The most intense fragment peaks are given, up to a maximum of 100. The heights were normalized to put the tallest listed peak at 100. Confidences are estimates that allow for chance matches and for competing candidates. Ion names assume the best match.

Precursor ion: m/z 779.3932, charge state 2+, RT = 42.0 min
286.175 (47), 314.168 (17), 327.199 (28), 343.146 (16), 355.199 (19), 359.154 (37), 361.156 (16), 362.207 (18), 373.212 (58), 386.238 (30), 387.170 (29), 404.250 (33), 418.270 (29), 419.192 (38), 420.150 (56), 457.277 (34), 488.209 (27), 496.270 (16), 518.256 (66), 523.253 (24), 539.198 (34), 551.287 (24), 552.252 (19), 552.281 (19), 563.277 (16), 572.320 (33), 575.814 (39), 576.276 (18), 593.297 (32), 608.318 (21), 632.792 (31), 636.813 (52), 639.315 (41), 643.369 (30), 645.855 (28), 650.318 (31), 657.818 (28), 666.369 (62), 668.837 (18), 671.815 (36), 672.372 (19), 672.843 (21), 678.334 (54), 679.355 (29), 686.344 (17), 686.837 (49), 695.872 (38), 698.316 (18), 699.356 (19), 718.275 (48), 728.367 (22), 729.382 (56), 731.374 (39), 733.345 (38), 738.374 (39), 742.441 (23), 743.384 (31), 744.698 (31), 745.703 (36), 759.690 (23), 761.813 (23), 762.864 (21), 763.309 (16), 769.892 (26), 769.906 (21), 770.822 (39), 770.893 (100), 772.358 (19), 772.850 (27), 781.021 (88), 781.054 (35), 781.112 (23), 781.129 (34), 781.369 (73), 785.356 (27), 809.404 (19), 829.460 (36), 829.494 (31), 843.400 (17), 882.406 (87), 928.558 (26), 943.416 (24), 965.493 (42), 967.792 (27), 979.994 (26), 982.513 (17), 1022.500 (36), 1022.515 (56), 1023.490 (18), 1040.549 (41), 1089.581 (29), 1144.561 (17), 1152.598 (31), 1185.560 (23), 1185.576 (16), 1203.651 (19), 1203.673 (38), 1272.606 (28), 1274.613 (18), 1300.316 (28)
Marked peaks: y7 at 809.404 | y9 at 965.493 | y10 at 1022.515 | y11 at 1185.576 | y12 at 1272.606 | y12++ at 636.813 | y13++ at 686.344 | b3 at 286.175 | b4 at 373.212 | b6 at 593.297 | b7 at 650.318 | b4-H2O at 355.199 | b5-H2O at 518.256 | b8-H2O at 731.374 | precursor-NH3++ at 770.893
Proposed peptides:
1. SVVSYGGVQ[Deamidated]AGYLEK 0.90
PTMs: deamidation on Q9
Calculated monoisotopic mass: 1556.7722 Da
Error: -0.3 ppm
Intensity explained: 19%
Cleavages seen: 7 of 14
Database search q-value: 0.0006
Precursor neutral mass: 1556.772 Da

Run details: Digest: trypsin. Acquisition instrument: timsTOF Pro.